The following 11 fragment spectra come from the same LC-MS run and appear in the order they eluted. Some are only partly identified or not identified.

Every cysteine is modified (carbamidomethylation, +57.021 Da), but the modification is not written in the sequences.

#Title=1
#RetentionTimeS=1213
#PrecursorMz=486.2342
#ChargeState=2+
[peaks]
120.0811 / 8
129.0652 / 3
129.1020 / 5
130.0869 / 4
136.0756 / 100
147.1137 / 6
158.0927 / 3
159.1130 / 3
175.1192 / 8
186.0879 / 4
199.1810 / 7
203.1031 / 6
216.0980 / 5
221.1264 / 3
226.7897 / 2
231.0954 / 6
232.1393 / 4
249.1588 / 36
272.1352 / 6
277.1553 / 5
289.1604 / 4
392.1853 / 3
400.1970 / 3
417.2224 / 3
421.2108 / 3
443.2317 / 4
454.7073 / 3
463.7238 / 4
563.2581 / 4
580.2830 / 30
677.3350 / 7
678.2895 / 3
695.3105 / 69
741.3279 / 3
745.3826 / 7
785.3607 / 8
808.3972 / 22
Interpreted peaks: nothing assigned
What it could be: no confident match

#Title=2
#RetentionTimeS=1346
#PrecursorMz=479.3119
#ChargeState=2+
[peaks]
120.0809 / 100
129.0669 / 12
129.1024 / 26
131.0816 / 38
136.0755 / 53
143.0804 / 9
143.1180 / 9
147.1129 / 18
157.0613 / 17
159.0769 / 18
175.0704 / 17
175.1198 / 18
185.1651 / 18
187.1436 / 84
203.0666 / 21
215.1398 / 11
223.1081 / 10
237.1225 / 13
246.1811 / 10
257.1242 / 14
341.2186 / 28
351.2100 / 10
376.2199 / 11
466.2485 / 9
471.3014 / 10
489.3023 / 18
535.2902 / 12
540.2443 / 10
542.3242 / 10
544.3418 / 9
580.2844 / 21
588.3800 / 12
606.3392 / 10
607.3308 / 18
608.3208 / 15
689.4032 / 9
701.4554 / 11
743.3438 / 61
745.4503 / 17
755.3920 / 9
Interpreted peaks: y1+ +K = 147.1129, y3+ +PP = 341.2186, y6+ +YIK = 745.4503, b3+ +IVY = 376.2199, b4+ +I = 489.3023, y1-H2O+ = 129.1024, b4-H2O+ = 471.3014, a2+ = 185.1651, immonium Y = 136.0755
What it could be:
1. IVYIKPPK (about even)

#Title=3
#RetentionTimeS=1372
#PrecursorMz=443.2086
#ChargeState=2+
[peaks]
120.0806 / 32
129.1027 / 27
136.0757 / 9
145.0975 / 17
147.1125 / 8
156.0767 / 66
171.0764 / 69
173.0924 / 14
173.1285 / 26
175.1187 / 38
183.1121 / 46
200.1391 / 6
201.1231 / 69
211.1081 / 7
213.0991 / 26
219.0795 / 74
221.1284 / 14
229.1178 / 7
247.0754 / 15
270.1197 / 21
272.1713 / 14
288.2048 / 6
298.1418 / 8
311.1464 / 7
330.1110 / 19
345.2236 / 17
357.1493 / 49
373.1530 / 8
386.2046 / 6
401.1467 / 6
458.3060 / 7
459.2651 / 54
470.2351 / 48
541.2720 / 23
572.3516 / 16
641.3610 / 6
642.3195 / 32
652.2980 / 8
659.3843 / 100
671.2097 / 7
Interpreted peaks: nothing assigned
What it could be: not identified

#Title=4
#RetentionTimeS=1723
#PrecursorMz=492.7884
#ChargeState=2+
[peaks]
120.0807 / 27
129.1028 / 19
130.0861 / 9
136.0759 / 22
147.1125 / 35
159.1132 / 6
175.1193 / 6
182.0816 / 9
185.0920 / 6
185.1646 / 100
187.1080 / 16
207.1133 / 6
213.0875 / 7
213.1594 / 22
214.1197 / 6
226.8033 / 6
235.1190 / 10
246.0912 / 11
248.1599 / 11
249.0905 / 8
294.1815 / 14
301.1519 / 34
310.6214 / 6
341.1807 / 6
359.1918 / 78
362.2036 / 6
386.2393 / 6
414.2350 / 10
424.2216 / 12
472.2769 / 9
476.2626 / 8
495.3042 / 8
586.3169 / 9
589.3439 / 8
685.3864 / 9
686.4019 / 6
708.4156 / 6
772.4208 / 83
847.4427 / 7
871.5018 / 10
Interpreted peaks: y1+ +K = 147.1125, y3+ +PD = 359.1918, y4+ +L = 472.2769, y5+ +N = 586.3169, y6+ +V = 685.3864, y7+ +S = 772.4208, b2+ +IV = 213.1594, y1-H2O+ = 129.1028, y1-NH3+ = 130.0861, y3-H2O+ = 341.1807, a2+ = 185.1646, internal VS-CO = 159.1132, internal PD-CO = 185.0920, internal VS = 187.1080, internal PD = 213.0875, internal VN = 214.1197, internal SVN = 301.1519, internal SVNL = 414.2350
What it could be:
1. IVSVNLPDK (almost certain)
Stretches of unproven order: I1-V2, P7-D8

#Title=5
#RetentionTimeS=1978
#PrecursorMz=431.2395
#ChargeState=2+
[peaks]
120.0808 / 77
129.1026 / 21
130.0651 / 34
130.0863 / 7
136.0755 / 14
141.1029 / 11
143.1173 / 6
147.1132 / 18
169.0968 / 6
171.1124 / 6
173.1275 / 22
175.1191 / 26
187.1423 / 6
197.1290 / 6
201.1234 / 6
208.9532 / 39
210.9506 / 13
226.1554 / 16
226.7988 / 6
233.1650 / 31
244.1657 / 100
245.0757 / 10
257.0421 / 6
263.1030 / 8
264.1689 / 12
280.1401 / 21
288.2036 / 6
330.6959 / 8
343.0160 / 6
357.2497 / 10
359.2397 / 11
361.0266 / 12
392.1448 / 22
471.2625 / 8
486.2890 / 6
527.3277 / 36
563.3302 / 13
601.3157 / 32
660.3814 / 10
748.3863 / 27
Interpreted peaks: y1+ +K = 147.1132, y2+ +P = 244.1657, y3+ +L = 357.2497, y4+ +E = 486.2890, y5+ +D = 601.3157, y6+ +F = 748.3863, y1-H2O+ = 129.1026, y1-NH3+ = 130.0863, y2-H2O+ = 226.1554, a2+ = 233.1650, internal DE = 245.0757, internal FD = 263.1030, internal FDE = 392.1448, immonium F = 120.0808
What it could be:
1. LFDELPK (highly likely)
Stretches of unproven order: none

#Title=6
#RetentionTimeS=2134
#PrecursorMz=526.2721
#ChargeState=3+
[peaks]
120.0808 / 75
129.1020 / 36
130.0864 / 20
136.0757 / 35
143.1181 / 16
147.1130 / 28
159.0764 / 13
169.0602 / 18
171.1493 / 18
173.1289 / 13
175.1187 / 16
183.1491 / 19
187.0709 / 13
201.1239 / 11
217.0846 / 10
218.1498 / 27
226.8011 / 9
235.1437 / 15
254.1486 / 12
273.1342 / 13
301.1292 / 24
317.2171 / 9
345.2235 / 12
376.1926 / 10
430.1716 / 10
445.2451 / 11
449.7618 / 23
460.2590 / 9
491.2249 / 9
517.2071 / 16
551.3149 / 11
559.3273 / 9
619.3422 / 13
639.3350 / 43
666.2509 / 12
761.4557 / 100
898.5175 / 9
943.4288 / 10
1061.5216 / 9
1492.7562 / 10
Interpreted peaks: y1+ +K = 147.1130, y2+ +A = 218.1498, y3+ +V = 317.2171, y5+ +SF = 551.3149, y7+ +PI = 761.4557, y8+ +H = 898.5175, y8++ = 449.7618, y11++ +SEY = 639.3350, b2+ +EG = 187.0709, y1-H2O+ = 129.1020, y1-NH3+ = 130.0864, y2-NH3+ = 201.1239, b2-H2O+ = 169.0602, a2+ = 159.0764, internal YH-CO = 273.1342, internal YH = 301.1292, internal EYH = 430.1716, internal PISF = 445.2451, internal SEYH = 517.2071, immonium F = 120.0808, immonium Y = 136.0757
What it could be:
1. EGLSEYHPISFVAK (almost certain)
Stretches of unproven order: E1-G2, S4-Y6, P8-I9, S10-F11

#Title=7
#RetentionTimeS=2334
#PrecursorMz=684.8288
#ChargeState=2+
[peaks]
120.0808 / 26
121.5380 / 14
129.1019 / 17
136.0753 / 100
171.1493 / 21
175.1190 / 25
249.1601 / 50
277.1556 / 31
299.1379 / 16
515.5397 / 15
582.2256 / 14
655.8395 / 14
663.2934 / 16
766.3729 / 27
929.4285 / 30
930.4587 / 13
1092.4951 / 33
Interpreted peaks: y1+ +R = 175.1190, y6+ = 766.3729, y7+ +Y = 929.4285, y8+ +Y = 1092.4951, b2+ +LY = 277.1556, a2+ = 249.1601, immonium F = 120.0808, immonium Y = 136.0753
What it could be:
1. LYYYFVESER (highly likely)
Stretches of unproven order: L1-Y2, F5-E9

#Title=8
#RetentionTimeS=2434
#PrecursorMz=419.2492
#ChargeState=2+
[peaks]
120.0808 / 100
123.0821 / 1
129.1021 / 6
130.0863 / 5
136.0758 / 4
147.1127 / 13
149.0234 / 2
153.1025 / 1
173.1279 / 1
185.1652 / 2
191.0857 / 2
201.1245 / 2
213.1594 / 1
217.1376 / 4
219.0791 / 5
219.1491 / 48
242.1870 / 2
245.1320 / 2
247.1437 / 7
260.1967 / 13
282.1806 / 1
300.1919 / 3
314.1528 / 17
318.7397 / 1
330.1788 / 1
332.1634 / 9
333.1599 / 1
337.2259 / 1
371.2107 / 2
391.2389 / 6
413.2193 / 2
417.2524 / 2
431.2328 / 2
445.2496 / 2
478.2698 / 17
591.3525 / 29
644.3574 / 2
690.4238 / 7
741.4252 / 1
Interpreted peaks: y1+ +K = 147.1127, y2+ +I = 260.1967, y3+ +M = 391.2389, y4+ +S = 478.2698, y5+ +I = 591.3525, y6+ +V = 690.4238, b2+ +FV = 247.1437, y1-H2O+ = 129.1021, y1-NH3+ = 130.0863, y2-H2O+ = 242.1870, a2+ = 219.1491, internal IS-CO = 173.1279, internal VI-CO = 185.1652, internal SM-CO = 191.0857, internal IS = 201.1245, internal VI = 213.1594, internal MI-CO = 217.1376, internal SM = 219.0791, internal MI = 245.1320, internal VIS-H2O = 282.1806, internal VIS = 300.1919, internal ISM-H2O = 314.1528, internal ISM = 332.1634, internal VISM = 431.2328, internal ISMI = 445.2496, immonium F = 120.0808
What it could be:
1. FVISMIK (almost certain)
Stretches of unproven order: none

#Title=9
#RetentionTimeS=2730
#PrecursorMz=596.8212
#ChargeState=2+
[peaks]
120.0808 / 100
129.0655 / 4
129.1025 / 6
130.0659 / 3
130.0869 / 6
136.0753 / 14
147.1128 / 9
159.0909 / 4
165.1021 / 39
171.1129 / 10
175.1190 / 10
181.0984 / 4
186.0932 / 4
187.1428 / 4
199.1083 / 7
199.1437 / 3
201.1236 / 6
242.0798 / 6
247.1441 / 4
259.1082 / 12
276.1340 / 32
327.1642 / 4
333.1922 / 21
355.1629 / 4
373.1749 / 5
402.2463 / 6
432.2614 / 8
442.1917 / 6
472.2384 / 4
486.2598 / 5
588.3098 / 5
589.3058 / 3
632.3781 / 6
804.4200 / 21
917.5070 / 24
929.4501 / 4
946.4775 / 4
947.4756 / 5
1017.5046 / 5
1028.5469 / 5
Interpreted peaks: y1+ +K = 147.1128, y2+ +W = 333.1922, y3+ +V = 432.2614, y5+ +SL = 632.3781, y7+ +GD = 804.4200, y8+ +I = 917.5070, b2+ +FQ = 276.1340, y1-H2O+ = 129.1025, y1-NH3+ = 130.0869, y9-NH3+ = 1028.5469, b2-NH3+ = 259.1082, prec-NH3++ = 588.3098, internal IG = 171.1129, internal SL = 201.1236, internal IGDS = 373.1749, immonium F = 120.0808, immonium W = 159.0909
What it could be:
1. FQIGDSLVWK (highly likely)
Stretches of unproven order: F1-Q2, G4-D5, S6-L7

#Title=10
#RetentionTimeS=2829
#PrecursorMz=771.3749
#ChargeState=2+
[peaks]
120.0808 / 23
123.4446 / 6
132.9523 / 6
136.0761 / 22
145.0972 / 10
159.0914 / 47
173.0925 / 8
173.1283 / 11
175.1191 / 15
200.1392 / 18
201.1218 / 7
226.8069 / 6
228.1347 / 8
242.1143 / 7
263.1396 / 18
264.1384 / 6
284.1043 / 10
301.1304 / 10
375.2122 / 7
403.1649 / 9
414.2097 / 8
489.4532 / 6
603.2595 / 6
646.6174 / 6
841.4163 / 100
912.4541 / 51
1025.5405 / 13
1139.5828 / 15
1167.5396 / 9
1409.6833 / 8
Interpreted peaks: y1+ +R = 175.1191, y7+ = 841.4163, y8+ +A = 912.4541, y9+ +L = 1025.5405, y10+ +N = 1139.5828, b3+ +TDW = 403.1649, internal TA-CO = 145.0972, internal TA = 173.0925, internal NL-CO = 200.1392, internal NL = 228.1347, internal WN = 301.1304, internal WNL = 414.2097, immonium F = 120.0808, immonium Y = 136.0761, immonium W = 159.0914
What it could be:
1. TDWNLAPFTASYR (highly likely)
Stretches of unproven order: T1-W3, P7-Y12

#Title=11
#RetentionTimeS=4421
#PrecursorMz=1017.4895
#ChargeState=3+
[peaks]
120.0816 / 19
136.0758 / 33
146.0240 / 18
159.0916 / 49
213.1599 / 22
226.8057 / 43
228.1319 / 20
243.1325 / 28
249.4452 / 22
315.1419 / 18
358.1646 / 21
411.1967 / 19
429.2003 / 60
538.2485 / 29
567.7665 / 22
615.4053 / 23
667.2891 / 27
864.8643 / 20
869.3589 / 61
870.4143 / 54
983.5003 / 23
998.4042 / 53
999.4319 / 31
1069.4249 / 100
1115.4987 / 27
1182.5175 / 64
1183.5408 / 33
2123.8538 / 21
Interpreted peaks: y4+ = 538.2485, y5+ +E = 667.2891, y7+ +SD = 869.3589, y8+ +E = 998.4042, y9+ +A = 1069.4249, y10+ +L = 1182.5175, b2+ +IE = 243.1325, b3+ +D = 358.1646, b4+ +A = 429.2003, b8+ = 870.4143, b9+ +I = 983.5003, internal QW = 315.1419, immonium F = 120.0816, immonium W = 159.0916
What it could be:
1. IEDAIEQAIQWLESNQLAESDEFEDK (highly likely)
Stretches of unproven order: I1-E2, I5-A8, Q10-Q16, S20-D21, F23-K26

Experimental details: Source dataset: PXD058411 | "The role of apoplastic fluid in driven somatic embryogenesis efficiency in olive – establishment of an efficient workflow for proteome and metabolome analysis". The sample originates from Olea europaea subsp. europaea. The digestion used trypsin. MS used: Orbitrap Exploris 240.